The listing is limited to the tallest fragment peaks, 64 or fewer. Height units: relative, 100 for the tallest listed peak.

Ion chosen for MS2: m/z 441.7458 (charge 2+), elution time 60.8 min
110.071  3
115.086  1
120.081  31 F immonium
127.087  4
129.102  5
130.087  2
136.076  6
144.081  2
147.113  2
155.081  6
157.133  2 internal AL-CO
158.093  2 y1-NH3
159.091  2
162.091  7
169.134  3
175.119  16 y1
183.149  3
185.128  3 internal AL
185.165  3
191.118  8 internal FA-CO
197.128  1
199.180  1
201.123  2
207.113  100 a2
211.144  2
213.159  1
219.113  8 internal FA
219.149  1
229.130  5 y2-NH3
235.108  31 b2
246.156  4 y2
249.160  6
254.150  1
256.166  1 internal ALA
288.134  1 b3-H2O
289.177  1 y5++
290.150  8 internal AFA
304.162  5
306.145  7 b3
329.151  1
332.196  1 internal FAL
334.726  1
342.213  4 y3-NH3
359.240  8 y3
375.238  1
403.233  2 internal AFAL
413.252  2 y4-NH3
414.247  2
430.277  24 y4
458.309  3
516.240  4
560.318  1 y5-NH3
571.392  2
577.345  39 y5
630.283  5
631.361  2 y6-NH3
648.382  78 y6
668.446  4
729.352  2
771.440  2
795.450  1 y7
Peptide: SFAFALAR
How sure: 99%
Theoretical neutral mass: 881.4759 Da | Mass error: +1.3 ppm | Backbone bonds with an ion: 7 of 7

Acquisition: For digestion, trypsin was used. The peptide ions were fragmented by HCD; the mass spectrometer was Orbitrap Exploris 480.